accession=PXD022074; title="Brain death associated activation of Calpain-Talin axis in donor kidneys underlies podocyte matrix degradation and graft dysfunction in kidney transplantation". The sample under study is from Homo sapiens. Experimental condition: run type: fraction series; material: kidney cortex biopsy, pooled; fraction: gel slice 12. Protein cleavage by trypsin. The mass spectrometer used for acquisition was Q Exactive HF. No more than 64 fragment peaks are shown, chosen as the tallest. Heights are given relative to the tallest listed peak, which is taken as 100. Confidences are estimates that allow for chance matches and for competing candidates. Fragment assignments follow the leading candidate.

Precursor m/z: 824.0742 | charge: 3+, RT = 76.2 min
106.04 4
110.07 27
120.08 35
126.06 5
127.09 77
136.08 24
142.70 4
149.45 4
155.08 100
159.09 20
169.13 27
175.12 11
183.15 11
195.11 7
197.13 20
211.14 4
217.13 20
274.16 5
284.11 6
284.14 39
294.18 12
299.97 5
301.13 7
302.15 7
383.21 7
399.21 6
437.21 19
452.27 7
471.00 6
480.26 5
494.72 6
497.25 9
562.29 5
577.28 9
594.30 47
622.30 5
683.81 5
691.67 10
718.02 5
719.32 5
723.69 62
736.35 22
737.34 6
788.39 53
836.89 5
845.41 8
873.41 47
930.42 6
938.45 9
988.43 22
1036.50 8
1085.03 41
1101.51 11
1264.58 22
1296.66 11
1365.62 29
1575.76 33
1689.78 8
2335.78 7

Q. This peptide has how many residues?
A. Residue count: 20.

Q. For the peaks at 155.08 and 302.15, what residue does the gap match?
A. Here the gap is 147.07, a match for phenylalanine (F) with its residue mass of 147.07.

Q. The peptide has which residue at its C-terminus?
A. That is arginine (R).

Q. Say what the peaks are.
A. 175.12 = y1, 736.35 = y5, 873.41 = y6, 437.21 = y6++, 988.43 = y7, 494.72 = y7++, 1101.51 = y8, 1264.58 = y9, 1365.62 = y10, 1575.76 = y12, 788.39 = y12++, 845.41 = y13++, 938.45 = y14++, 1036.50 = y16++, 1085.03 = y17++, 723.69 = y17+++, 155.08 = b2, 302.15 = b3, 399.21 = b4, 719.32 = y5-NH3, 836.89 = y13-NH3++, 284.14 = b3-H2O, 127.09 = a2, 274.16 = a3, 169.13 = internal PV-CO, 183.15 = internal PI-CO, 195.11 = internal PP, 197.13 = internal PV, 211.14 = internal PI, 294.18 = internal PPV, 301.13 = internal WN, 383.21 = internal PVW, 480.26 = internal PPVW, 497.25 = internal PVWN, 594.30 = internal PPVWN, 110.07 = immonium H, 120.08 = immonium F, 136.08 = immonium Y, 159.09 = immonium W

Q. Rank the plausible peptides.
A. GPFPPVWNPITYLDHNNFWR, probability 99%